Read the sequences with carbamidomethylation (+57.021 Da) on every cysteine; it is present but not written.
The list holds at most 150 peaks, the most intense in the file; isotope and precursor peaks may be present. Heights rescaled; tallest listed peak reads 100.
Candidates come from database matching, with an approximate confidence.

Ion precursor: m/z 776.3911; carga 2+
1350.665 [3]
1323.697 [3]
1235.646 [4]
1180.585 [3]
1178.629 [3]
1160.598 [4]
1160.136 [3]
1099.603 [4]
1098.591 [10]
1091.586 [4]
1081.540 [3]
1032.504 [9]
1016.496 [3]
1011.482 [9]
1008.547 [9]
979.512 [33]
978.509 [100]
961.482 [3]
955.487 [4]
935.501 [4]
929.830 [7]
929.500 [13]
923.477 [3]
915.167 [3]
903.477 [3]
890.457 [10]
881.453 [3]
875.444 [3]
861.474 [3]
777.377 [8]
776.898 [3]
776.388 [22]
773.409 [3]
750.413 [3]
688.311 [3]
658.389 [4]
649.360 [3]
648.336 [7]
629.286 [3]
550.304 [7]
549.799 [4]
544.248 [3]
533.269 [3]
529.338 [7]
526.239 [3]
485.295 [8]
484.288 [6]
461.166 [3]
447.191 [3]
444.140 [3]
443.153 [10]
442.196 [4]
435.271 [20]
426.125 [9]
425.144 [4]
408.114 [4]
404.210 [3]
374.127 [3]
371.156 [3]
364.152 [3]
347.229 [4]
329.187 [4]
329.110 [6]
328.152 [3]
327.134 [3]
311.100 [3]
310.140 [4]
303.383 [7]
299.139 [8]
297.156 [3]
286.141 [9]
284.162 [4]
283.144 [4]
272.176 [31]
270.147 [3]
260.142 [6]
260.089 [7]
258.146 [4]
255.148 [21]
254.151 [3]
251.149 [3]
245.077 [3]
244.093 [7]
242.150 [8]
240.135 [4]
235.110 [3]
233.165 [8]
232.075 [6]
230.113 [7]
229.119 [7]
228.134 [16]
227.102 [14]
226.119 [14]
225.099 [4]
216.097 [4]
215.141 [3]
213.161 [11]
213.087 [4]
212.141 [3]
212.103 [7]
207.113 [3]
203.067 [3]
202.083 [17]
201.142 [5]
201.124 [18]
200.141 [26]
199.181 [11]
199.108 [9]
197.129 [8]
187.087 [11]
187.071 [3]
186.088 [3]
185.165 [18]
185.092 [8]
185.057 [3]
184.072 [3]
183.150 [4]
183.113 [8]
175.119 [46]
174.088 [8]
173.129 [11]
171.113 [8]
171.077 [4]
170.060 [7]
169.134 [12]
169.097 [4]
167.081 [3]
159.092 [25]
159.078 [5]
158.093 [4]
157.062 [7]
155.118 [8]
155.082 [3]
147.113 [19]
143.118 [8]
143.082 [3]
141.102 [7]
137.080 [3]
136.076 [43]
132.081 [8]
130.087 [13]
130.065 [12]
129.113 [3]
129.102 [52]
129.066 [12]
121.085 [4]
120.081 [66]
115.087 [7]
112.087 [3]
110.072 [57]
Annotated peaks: y(8) = 978.509 | imm F = 120.081 | y(1) = 175.119 | y(8) isotope = 979.512 | y(3) = 435.271 | b(2) = 202.083 | b(5)-H2O = 443.153 | a(2) = 174.088 | int(SDG) = 260.089 | y(4) = 550.304 | imm F isotope = 121.085 | y(1)-NH3 = 158.093 | y(11) = 1235.646 | int(GSI) = 258.146 | int(GSI-H2O) = 240.135 | y(9) = 1091.586 | y(6) = 750.413 | y(12) = 1350.665 | y(7) = 881.453 | b(5) = 461.166 | y(10) = 1178.629 | b(4) = 374.127 | b(2)-NH3 = 185.057 | y(8)-NH3 = 961.482 | int(MTVD) = 447.191 | imm R = 129.113 | b(2)-H2O = 184.072 | y(5) = 649.360 | y(4)-NH3 = 533.269 | b(5)-NH3 = 444.140 | imm R-NH3 = 112.087
Proposed sequence: NSDGSIPMTVDFIR
Posterior probability: 99%
Modifications: none; Monoisotopic mass: 1550.7399 Da; Precursor mass error: +17.9 ppm; Matched intensity: 29%; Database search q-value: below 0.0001; Protein match: Hypoxanthine phosphoribosyltransferase (HPRT1, A0ABI7W531); Protein's organism: Felis catus
Probable second peptide in the scan: SDKDLETQVIQLNEQVHSLK, 3+, precursor 775.40. Ions: y(1) = 147.113 | b(2) = 203.067 | y(3) = 347.229 | y(4) = 484.288 | b(6) = 688.311 | b(9) = 1016.496

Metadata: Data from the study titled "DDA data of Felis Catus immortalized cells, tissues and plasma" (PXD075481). The sample was obtained from Felis catus. Sample details: material: brain tissue; health: healthy. Proteolysis was carried out with trypsin. These are HCD spectra acquired on Q Exactive HF.